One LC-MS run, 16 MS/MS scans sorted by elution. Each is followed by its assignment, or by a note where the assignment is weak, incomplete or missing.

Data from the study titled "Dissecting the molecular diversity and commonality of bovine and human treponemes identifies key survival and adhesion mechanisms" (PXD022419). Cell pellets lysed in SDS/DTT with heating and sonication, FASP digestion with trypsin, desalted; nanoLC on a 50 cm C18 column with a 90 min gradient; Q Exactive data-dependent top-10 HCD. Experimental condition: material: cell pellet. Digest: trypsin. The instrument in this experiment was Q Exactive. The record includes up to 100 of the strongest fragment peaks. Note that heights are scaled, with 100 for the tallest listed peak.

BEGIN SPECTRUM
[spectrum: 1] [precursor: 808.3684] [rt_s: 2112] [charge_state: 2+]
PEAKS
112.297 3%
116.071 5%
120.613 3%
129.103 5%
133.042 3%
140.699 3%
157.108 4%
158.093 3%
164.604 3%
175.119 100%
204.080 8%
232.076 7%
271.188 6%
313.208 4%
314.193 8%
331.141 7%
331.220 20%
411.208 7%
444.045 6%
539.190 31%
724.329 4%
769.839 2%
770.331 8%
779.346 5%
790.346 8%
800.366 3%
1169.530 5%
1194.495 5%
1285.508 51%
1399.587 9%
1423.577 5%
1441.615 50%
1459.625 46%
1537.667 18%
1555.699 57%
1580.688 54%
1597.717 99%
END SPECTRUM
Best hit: C[+57.0215]AVADSC[+57.0215]AISLDRR plus a sodium ion in place of a proton (+21.982 Da), site not determined
Est. probability: 0.40
Alternative assignments: anything else, probability 0.60
Explained peaks: 133.042 -> a1; 157.108 -> y1-H2O; 158.093 -> y1-NH3; 175.119 -> y1; 204.080 -> a2; 232.076 -> b2; 313.208 -> y2-H2O; 314.193 -> y2-NH3; 331.141 -> b3; 331.220 -> y2; 539.190 -> b5; 1285.508 -> b12; 1441.615 -> b13

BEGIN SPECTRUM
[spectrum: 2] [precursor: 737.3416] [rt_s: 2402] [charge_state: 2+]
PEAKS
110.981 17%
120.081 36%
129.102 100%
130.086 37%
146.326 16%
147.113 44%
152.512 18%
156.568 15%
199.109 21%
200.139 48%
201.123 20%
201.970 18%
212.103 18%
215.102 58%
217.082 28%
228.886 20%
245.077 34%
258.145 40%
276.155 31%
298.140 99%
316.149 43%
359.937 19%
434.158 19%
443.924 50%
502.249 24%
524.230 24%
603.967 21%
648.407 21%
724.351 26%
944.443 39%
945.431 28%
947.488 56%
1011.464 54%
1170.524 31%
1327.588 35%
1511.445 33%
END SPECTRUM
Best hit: VDTFGTETVPEEK plus a sodium ion in place of a proton (+21.982 Da), site not determined
Est. probability: 0.90
Explained peaks: 120.081 -> immonium F; 129.102 -> y1-H2O; 130.086 -> y1-NH3; 147.113 -> y1; 215.102 -> b2; 298.140 -> y2; 316.149 -> b3; 524.230 -> y4; 724.351 -> y6; 1011.464 -> y9; 1327.588 -> b12

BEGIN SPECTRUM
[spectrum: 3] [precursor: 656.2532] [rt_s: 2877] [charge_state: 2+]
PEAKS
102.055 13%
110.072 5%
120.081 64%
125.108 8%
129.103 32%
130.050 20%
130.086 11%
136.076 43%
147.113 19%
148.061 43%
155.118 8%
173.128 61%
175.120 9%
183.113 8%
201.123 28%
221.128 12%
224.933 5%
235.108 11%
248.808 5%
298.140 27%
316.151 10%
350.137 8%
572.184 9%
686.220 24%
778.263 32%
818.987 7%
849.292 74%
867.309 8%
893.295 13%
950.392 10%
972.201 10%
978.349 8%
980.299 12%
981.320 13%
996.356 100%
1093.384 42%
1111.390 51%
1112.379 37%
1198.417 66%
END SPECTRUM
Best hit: LSDFYNSEDAE with a sodium ion in place of a proton (+21.982 Da); the site is not settled
Est. probability: 0.90
Explained peaks: 102.055 -> immonium E; 120.081 -> immonium F; 130.050 -> y1-H2O; 136.076 -> immonium Y; 148.061 -> y1; 173.128 -> a2; 183.113 -> b2-H2O; 201.123 -> b2; 298.140 -> b3-H2O; 316.151 -> b3; 350.137 -> internal SDF; 572.184 -> y5; 686.220 -> y6; 849.292 -> y7; 978.349 -> y8-H2O; 996.356 -> y8; 1093.384 -> y9-H2O; 1111.390 -> y9; 1198.417 -> y10

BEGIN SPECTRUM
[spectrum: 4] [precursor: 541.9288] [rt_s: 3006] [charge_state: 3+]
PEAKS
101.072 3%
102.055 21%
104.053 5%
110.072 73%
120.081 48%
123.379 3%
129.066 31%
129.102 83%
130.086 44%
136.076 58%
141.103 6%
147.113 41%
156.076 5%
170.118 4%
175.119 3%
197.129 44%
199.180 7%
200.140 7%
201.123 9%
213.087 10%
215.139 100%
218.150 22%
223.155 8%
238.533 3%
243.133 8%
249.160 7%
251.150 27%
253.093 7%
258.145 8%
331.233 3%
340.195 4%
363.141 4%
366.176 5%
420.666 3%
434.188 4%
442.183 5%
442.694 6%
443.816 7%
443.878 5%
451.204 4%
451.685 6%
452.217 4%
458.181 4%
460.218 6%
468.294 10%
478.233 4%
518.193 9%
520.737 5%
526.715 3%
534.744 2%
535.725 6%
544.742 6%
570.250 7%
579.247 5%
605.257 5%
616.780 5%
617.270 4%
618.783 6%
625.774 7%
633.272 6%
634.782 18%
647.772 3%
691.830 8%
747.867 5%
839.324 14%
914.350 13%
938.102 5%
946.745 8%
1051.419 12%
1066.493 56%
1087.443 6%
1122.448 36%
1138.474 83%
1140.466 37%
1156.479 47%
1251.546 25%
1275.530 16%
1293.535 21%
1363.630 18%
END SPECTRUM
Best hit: EIIYGENALDHLAK with a calcium ion in place of two protons (+37.947 Da) (unlocalised)
Est. probability: 0.90
Explained peaks: 102.055 -> a1; 110.072 -> immonium H; 129.102 -> y1-H2O; 130.086 -> y1-NH3; 136.076 -> immonium Y; 147.113 -> y1; 200.140 -> y2-H2O; 201.123 -> y2-NH3; 215.139 -> a2; 218.150 -> y2; 223.155 -> internal HL-CO; 243.133 -> b2; 251.150 -> internal HL; 331.233 -> y3; 460.218 -> y8²⁺; 468.294 -> y4; 544.742 -> y10-NH3²⁺; 625.774 -> y11-H2O²⁺; 634.782 -> y11²⁺; 747.867 -> y13²⁺; 1138.474 -> b10-H2O; 1156.479 -> b10; 1251.546 -> y11-NH3; 1275.530 -> b11-H2O; 1293.535 -> b11; 1363.630 -> y12-H2O

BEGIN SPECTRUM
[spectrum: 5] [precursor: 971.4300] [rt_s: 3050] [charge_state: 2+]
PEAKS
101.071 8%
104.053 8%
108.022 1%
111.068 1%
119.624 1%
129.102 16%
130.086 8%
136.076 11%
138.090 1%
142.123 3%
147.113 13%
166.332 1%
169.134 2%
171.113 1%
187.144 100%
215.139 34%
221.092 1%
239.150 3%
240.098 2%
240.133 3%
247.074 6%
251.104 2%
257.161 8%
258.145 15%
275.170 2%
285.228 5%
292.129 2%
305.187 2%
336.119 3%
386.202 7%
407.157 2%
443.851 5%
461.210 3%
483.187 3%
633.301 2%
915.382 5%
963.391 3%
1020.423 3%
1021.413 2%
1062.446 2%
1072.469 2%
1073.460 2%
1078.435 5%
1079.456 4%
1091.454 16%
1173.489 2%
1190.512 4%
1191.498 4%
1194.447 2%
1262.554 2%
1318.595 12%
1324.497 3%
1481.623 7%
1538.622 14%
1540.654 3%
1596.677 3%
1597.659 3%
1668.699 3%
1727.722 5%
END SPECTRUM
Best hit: TIMDYGAVAGASYTDEQK with a sodium ion in place of a proton (+21.982 Da) (unlocalised)
Est. probability: 0.90
Explained peaks: 101.071 -> immonium Q; 104.053 -> immonium M; 129.102 -> y1-H2O; 130.086 -> y1-NH3; 136.076 -> immonium Y; 147.113 -> y1; 171.113 -> internal AV; 187.144 -> a2; 215.139 -> b2; 221.092 -> internal YG; 247.074 -> internal MD; 251.104 -> internal SY; 257.161 -> y2-H2O; 258.145 -> y2-NH3; 275.170 -> y2; 292.129 -> internal YGA; 336.119 -> internal DYG; 386.202 -> y3-H2O; 407.157 -> internal DYGA; 461.210 -> b4; 963.391 -> y8; 1020.423 -> y9; 1073.460 -> y10-H2O; 1091.454 -> y10; 1173.489 -> y11-NH3; 1190.512 -> y11; 1318.595 -> y13; 1481.623 -> y14; 1538.622 -> b15; 1596.677 -> y15; 1727.722 -> y16

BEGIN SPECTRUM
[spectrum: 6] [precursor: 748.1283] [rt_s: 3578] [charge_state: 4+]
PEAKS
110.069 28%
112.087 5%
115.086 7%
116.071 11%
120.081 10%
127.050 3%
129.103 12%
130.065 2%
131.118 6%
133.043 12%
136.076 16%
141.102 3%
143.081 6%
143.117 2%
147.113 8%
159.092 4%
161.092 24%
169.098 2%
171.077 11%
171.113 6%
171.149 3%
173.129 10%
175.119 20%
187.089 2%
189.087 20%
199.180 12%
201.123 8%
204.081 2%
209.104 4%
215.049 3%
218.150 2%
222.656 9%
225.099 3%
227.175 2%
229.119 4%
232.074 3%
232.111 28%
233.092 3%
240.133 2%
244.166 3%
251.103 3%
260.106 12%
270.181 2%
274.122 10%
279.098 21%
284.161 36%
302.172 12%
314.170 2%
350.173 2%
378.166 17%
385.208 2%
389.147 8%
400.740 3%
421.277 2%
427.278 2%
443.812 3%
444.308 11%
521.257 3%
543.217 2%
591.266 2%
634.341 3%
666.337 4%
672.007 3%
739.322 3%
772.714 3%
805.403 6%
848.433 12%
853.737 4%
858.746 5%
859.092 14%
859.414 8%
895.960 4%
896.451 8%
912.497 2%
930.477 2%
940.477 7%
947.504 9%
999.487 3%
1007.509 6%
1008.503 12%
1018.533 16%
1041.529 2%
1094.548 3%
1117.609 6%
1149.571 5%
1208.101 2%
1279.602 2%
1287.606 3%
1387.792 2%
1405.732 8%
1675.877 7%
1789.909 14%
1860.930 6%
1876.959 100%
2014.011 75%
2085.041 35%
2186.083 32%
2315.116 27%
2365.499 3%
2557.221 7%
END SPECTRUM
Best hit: TSLIC[+57.0215]VETAHSNGNVFSIEELQDIRR via the M+1 peak
Est. probability: 0.95
PTMs: carbamidomethylation on C5
Bond coverage: 15 of 25
Explained peaks: 110.069 -> immonium H; 112.087 -> immonium R-NH3; 120.081 -> immonium F; 133.043 -> immonium C(cam); 161.092 -> a2; 171.077 -> b2-H2O; 173.129 -> internal SL-CO; 175.119 -> y1; 189.087 -> b2; 199.180 -> internal LI-CO; 201.123 -> internal SL; 209.104 -> internal AH; 222.656 -> y3²⁺; 225.099 -> internal HS; 227.175 -> internal LI; 229.119 -> internal VE; 232.111 -> internal C[+57.0215]V-CO; 260.106 -> internal C[+57.0215]V; 274.122 -> internal IC[+57.0215]; 284.161 -> b3-H2O; 302.172 -> b3; 389.147 -> internal C[+57.0215]VE; 400.740 -> y6²⁺; 427.278 -> y3-NH3; 444.308 -> y3; 672.007 -> y17³⁺; 805.403 -> y21³⁺; 858.746 -> y22³⁺; 896.451 -> y23³⁺; 912.497 -> y7-NH3; 930.477 -> y16-NH3²⁺; 1007.509 -> y17²⁺; 1041.529 -> y8-NH3; 1094.548 -> b10-H2O; 1149.571 -> y20-NH3²⁺; 1287.606 -> y22²⁺; 1405.732 -> y11; 1675.877 -> y14; 1789.909 -> y15; 1876.959 -> y16; 2014.011 -> y17; 2085.041 -> y18; 2186.083 -> y19; 2315.116 -> y20; 2557.221 -> y22-NH3

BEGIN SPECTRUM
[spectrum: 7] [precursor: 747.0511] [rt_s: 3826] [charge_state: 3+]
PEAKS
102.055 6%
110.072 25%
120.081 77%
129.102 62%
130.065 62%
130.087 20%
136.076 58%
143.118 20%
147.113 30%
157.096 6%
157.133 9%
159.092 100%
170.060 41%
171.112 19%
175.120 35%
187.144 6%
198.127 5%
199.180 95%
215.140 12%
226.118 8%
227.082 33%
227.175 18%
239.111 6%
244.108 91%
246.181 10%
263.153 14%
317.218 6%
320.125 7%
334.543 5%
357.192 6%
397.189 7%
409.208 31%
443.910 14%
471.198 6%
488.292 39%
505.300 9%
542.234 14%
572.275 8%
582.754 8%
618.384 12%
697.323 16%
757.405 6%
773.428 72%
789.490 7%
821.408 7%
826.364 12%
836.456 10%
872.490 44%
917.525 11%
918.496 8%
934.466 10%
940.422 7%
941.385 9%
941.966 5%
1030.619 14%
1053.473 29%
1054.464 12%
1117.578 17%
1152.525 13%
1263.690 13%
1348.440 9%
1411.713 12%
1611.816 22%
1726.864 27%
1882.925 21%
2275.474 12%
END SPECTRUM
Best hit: WGIGVDSNQN[+0.9840]HLEGIITSAVK
Est. probability: 0.50
Alternative assignments: WGIGVDSN[+0.9840]QNHLEGIITSAVK, probability 0.35; WGIGVDSNQ[+0.9840]NHLEGIITSAVK, probability 0.05
The site of the modification is ambiguous.
Explained peaks, taking the likeliest candidate: 102.055 -> immonium E; 110.072 -> immonium H; 129.102 -> y1-H2O; 130.087 -> y1-NH3; 147.113 -> y1; 159.092 -> immonium W; 244.108 -> b2; 246.181 -> y2; 317.218 -> y3; 357.192 -> b3; 505.300 -> y5; 618.384 -> y6; 697.323 -> b7-H2O; 917.525 -> y9; 940.422 -> b9-NH3; 941.966 -> y18²⁺; 1030.619 -> y10; 1054.464 -> b10-H2O; 1611.816 -> y15; 1726.864 -> y16; 1882.925 -> y18

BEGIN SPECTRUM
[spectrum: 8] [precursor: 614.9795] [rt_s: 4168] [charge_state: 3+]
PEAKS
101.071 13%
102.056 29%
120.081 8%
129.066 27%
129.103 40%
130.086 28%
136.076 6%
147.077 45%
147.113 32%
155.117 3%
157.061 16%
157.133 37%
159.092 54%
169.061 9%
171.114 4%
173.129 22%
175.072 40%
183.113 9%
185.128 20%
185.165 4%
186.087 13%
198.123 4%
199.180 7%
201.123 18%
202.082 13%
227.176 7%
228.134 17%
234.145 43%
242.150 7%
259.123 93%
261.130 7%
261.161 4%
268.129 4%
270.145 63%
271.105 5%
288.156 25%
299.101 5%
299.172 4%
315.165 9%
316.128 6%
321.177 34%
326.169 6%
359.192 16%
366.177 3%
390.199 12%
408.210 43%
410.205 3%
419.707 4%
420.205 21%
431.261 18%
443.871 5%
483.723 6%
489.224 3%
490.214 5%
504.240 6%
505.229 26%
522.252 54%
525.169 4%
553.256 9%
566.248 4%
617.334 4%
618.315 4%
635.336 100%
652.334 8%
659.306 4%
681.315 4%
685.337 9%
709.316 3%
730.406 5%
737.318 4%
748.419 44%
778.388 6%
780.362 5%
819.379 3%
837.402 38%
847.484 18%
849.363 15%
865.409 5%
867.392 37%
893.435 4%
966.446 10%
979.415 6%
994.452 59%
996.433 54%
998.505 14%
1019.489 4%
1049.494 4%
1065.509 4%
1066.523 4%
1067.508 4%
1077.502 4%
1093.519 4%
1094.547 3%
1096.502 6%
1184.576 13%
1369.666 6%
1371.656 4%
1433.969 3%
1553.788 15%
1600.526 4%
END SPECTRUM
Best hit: no reliable match

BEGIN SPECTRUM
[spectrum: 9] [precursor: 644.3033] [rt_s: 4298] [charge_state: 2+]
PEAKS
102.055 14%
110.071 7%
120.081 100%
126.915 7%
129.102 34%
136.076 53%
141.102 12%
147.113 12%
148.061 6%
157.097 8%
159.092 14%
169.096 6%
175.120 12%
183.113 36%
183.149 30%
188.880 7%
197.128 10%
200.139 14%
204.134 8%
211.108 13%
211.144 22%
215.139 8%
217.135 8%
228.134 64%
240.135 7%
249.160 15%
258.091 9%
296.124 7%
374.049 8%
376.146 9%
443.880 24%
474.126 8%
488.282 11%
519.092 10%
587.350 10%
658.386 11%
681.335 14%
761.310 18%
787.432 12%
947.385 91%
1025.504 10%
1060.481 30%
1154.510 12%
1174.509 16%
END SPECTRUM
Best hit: LNIWNYNISE + a sodium ion in place of a proton (+21.982 Da) (site open)
Est. probability: 0.35
Alternative assignments: anything else, probability 0.65
Explained peaks: 136.076 -> immonium Y; 159.092 -> immonium W; 200.139 -> a2; 211.108 -> b2-NH3; 228.134 -> b2; 761.310 -> y6; 947.385 -> y7; 1060.481 -> y8; 1174.509 -> y9

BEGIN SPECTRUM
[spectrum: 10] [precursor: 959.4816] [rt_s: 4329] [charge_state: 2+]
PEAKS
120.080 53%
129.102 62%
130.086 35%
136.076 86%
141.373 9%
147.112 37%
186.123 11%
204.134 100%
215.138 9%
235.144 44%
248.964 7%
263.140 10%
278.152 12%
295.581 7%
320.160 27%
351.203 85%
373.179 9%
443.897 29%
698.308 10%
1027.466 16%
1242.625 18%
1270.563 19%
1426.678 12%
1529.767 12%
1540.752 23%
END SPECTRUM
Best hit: VYGAGIDTLDNEIAIFGK and a sodium ion in place of a proton (+21.982 Da), position not fixed by the fragments
Est. probability: 0.40
Alternative assignments: anything else, probability 0.60
Explained peaks: 120.080 -> immonium F; 129.102 -> y1-H2O; 130.086 -> y1-NH3; 136.076 -> immonium Y; 147.112 -> y1; 186.123 -> y2-H2O; 204.134 -> y2; 215.138 -> internal TL; 235.144 -> a2; 263.140 -> b2; 320.160 -> b3; 351.203 -> y3; 698.308 -> b7; 1027.466 -> b10; 1270.563 -> b12

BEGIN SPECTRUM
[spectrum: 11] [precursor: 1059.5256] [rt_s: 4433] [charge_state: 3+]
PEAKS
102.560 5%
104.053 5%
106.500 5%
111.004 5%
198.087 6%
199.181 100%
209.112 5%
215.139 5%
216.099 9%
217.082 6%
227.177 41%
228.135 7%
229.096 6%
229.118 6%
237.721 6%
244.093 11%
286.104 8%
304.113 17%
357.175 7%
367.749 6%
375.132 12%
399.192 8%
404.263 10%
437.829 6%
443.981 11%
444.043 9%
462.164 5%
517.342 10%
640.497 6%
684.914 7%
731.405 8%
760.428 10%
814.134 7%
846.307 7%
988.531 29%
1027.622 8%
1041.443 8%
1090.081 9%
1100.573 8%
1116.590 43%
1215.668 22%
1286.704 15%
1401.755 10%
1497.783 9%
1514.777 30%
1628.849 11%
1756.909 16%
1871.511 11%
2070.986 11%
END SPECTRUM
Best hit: IITDSMNEMASGAVQINN[+0.9840]AVQEVNEITRK
Est. probability: 0.35
Alternative assignments: IITDSMNEMASGAVQ[+0.9840]INNAVQEVNEITRK, probability 0.15; IITDSMNEMASGAVQIN[+0.9840]NAVQEVNEITRK, probability 0.15; anything else, probability 0.35
The site of the modification is ambiguous.
Explained peaks, taking the likeliest candidate: 104.053 -> immonium M; 198.087 -> internal ASG-H2O; 199.181 -> a2; 215.139 -> internal IT; 216.099 -> internal ASG; 217.082 -> internal TD; 227.177 -> b2; 228.135 -> internal VQ; 229.118 -> internal EV; 244.093 -> internal NE; 286.104 -> internal TDS-H2O; 304.113 -> internal TDS; 357.175 -> internal VQE; 375.132 -> internal MNE; 404.263 -> y3; 462.164 -> internal SMNE; 517.342 -> y4; 760.428 -> y6; 988.531 -> y8; 1116.590 -> y9; 1215.668 -> y10; 1286.704 -> y11; 1401.755 -> y12; 1497.783 -> y13-H2O; 1628.849 -> y14; 1756.909 -> y15

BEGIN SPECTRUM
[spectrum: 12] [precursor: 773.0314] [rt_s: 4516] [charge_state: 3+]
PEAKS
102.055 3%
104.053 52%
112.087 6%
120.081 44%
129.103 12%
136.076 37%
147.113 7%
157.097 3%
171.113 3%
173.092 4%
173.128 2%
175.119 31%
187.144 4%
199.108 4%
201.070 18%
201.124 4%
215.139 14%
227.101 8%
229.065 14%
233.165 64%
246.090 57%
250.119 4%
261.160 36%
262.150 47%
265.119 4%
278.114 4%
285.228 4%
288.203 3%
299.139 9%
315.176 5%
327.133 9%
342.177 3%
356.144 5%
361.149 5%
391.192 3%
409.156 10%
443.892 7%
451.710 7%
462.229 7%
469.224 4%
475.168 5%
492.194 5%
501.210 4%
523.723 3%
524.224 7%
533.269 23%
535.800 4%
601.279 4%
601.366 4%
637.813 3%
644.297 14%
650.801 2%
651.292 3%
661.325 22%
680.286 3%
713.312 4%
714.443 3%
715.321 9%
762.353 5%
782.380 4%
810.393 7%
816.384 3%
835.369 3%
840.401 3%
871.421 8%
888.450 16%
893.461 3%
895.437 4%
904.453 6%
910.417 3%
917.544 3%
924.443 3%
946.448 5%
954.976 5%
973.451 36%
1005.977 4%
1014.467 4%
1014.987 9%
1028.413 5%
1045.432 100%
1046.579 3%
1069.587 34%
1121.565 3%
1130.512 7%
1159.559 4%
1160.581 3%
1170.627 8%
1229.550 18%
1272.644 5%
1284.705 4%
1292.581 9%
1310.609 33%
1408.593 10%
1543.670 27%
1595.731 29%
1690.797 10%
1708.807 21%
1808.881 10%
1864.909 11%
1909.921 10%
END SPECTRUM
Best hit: MNYTVIGLDIAAENLQAAESR plus a calcium ion in place of two protons (+37.947 Da), site not determined
Est. probability: 0.90
Explained peaks: 102.055 -> immonium E; 104.053 -> immonium M; 112.087 -> immonium R-NH3; 136.076 -> immonium Y; 171.113 -> internal IG; 173.128 -> internal TV-CO; 175.119 -> y1; 201.124 -> internal TV; 229.065 -> b2-NH3; 246.090 -> b2; 250.119 -> internal NY-CO; 262.150 -> y2; 265.119 -> internal YT; 278.114 -> internal NY; 391.192 -> y3; 409.156 -> b3; 462.229 -> y4; 492.194 -> b4-H2O; 533.269 -> y5; 644.297 -> y6-NH3; 661.325 -> y6; 713.312 -> y13²⁺; 762.353 -> b7-NH3; 871.421 -> y8-NH3; 888.450 -> y8; 895.437 -> y17-H2O²⁺; 904.453 -> y17²⁺; 946.448 -> y18-NH3²⁺; 954.976 -> y18²⁺; 1028.413 -> b9-NH3; 1045.432 -> b9; 1159.559 -> y11; 1229.550 -> b11; 1272.644 -> y12; 1408.593 -> y13-NH3; 1543.670 -> b14; 1595.731 -> y15; 1690.797 -> y16-H2O; 1708.807 -> y16

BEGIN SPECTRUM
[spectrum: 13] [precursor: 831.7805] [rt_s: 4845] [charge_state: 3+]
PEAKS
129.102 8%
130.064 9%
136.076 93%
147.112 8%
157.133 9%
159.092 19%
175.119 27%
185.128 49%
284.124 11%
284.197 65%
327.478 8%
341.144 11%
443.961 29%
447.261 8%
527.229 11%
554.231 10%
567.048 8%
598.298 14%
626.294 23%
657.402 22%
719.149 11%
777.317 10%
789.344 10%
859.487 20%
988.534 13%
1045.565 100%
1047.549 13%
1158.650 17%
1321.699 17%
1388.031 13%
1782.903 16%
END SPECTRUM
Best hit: LAVVYPGEGWVYIGETTAQIGLR via the M+1 peak
Est. probability: 0.90
PTMs: none
Bond coverage: 9 of 22
Explained peaks: 136.076 -> immonium Y; 157.133 -> a2; 159.092 -> immonium W; 175.119 -> y1; 185.128 -> b2; 284.124 -> internal PGE; 284.197 -> b3; 341.144 -> internal PGEG; 626.294 -> internal PGEGWV; 657.402 -> y6; 859.487 -> y8; 988.534 -> y9; 1045.565 -> y10; 1158.650 -> y11; 1321.699 -> y12

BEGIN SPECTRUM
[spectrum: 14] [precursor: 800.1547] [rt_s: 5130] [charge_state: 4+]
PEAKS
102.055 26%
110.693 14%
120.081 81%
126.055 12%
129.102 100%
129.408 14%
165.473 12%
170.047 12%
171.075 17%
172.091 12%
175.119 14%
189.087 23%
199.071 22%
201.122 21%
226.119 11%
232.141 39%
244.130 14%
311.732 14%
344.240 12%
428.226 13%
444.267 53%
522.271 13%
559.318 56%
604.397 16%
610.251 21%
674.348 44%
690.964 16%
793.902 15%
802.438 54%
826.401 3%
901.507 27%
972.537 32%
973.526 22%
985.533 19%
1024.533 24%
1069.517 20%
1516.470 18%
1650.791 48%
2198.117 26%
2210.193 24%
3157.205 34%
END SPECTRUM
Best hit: ESGN[+0.9840]GSIVDKVIFTVSM[+15.9949]DESLAVKDVVEGR
Est. probability: 0.90
PTMs: deamidation on N4 and oxidation on M17
Bond coverage: 8 of 29
Explained peaks: 102.055 -> a1; 120.081 -> immonium F; 172.091 -> y3-H2O²⁺; 175.119 -> y1; 189.087 -> a2; 199.071 -> b2-H2O; 201.122 -> internal SI; 232.141 -> y2; 244.130 -> internal DK; 559.318 -> y5; 674.348 -> y6; 802.438 -> y7; 901.507 -> y8; 972.537 -> y9; 1069.517 -> b11-H2O; 1650.791 -> y15

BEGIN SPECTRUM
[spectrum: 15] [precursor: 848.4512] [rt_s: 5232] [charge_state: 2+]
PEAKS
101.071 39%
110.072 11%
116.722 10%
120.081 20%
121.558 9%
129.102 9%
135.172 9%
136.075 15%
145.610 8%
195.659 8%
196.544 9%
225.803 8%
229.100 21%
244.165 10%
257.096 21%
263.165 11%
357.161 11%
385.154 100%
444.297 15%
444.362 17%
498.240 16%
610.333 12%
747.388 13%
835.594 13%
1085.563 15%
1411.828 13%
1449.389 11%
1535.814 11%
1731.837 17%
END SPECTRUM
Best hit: C[+39.9949]LQLLTNFITQHPK
Est. probability: 0.40
Alternative assignments: anything else, probability 0.60
Explained peaks: 101.071 -> immonium Q; 110.072 -> immonium H; 120.081 -> immonium F; 129.102 -> y1-H2O; 229.100 -> a2; 244.165 -> y2; 257.096 -> b2; 357.161 -> a3; 385.154 -> b3; 498.240 -> b4; 610.333 -> y5

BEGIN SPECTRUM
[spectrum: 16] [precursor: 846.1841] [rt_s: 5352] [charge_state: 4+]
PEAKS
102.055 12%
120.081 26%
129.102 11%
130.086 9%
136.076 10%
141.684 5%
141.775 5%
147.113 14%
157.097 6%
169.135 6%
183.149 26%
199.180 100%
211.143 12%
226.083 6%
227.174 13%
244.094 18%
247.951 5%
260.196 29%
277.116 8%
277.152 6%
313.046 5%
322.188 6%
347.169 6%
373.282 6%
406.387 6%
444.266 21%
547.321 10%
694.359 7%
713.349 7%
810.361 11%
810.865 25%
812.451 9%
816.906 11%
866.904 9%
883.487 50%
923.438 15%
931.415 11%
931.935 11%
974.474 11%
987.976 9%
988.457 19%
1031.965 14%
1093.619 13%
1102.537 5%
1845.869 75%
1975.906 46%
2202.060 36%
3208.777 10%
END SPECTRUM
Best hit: IINENEIQLLGIENVDELNSPLAEFYILK with a calcium ion in place of two protons (+37.947 Da) (unlocalised)
Est. probability: 0.40
Alternative assignments: anything else, probability 0.60
Explained peaks: 102.055 -> immonium E; 120.081 -> immonium F; 129.102 -> y1-H2O; 130.086 -> y1-NH3; 136.076 -> immonium Y; 147.113 -> y1; 183.149 -> internal PL-CO; 199.180 -> a2; 211.143 -> internal PL; 226.083 -> internal NE-H2O; 227.174 -> b2; 244.094 -> internal NE; 260.196 -> y2; 277.116 -> internal EF; 277.152 -> internal YI; 373.282 -> y3; 547.321 -> y9²⁺; 713.349 -> b6; 812.451 -> y6; 883.487 -> y7; 1093.619 -> y9; 1845.869 -> b16; 2202.060 -> b19